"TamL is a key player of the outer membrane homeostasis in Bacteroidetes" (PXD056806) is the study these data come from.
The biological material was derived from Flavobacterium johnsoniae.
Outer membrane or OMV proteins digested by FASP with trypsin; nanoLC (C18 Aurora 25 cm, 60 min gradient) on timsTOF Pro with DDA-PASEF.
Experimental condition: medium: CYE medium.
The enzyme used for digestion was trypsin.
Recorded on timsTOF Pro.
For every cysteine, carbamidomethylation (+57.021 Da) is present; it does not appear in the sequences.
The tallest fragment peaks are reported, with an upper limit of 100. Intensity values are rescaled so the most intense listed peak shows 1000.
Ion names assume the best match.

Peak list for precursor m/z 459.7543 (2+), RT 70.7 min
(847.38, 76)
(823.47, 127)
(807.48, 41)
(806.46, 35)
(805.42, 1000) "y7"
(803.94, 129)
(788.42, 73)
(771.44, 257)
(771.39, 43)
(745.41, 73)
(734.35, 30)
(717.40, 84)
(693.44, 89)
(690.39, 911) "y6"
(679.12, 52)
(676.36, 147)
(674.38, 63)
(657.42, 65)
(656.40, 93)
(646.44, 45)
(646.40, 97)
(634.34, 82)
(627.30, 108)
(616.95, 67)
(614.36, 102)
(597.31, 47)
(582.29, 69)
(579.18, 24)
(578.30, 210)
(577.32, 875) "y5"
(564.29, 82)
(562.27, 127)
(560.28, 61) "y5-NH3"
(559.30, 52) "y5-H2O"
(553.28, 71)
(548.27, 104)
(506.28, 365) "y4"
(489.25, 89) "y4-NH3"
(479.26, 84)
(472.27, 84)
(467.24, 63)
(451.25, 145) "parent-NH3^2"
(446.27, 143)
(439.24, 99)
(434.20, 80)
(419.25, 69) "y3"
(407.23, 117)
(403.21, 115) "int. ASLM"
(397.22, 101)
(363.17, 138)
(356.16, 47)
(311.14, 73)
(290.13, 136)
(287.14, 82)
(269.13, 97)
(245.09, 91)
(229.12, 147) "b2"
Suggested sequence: IDLASLMR
P(correct): 90%
Bond coverage: 5 of 7
Protein: 3-deoxy-manno-octulosonate cytidylyltransferase (kdsB, A5FBA3)
Position in protein: 122-129
Precursor neutral mass: 917.494 Da
Residues whose order the peaks leave open: L6-R8